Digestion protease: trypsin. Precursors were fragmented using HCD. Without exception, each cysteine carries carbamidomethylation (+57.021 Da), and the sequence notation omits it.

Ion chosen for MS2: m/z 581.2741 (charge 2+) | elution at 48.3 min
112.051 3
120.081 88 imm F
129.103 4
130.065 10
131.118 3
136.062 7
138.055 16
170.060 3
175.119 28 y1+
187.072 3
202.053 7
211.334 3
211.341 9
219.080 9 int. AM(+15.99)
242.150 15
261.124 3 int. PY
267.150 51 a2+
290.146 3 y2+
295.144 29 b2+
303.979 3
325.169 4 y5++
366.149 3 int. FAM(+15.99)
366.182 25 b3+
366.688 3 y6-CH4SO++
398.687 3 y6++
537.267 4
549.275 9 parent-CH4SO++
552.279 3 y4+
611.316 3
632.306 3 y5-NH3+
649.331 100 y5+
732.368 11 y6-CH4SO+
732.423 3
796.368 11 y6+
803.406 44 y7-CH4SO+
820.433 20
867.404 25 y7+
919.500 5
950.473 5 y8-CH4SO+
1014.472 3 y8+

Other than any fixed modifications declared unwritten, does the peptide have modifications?
Yes. Modification entry: oxidation on M4.

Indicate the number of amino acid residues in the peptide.
9 amino acid residues.

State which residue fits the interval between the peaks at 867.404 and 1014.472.
The difference is 147.068, which corresponds to phenylalanine (F), residue mass 147.068.

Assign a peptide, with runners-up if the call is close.
FFAM(+15.99)PYVDR (very high)

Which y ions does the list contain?
y1, y2, y4, y5, y6, y7 and y8.

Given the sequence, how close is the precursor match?
Computed m/z 581.2735, giving +1.0 ppm error.